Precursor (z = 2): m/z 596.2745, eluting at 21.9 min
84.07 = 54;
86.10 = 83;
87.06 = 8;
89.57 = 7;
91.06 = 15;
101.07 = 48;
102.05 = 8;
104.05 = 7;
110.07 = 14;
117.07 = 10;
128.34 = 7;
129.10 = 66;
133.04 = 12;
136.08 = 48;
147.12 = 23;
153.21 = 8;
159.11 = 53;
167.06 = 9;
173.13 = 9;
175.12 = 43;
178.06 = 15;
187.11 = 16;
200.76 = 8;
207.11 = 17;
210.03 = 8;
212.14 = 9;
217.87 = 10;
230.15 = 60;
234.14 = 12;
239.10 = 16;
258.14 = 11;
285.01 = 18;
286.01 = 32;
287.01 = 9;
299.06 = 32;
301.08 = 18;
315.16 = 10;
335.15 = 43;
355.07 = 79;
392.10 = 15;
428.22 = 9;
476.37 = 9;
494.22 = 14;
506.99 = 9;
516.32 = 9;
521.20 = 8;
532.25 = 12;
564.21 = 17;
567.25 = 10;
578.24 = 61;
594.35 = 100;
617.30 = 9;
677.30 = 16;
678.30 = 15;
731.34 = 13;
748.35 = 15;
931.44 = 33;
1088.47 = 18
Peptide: SVQEAVGADC(cam)R
Match probability: 99%
Precursor mass error: -0.5 ppm | Explained intensity: 26% | Bonds covered: 8 of 10 | Order not shown by the fragments: S1-V2, A8-D9
Ions assigned:
101.07  imm(Q)
102.05  imm(E)
133.04  imm(C(cam))
159.11  a2
175.12  y1
187.11  b2
315.16  b3
335.15  y2
428.22  int VQEA
494.22  y9-H2O++
521.20  y4
578.24  y5
677.30  y6
748.35  y7

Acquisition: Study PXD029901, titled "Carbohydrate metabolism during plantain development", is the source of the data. Species sampled: Musa AAB Group. Sample details: material: fruit pulp; extract: phenol extraction, ammonium acetate precipitation, tryptic digest. Enzymatic digestion was performed using trypsin. Spectrometer: Q Exactive.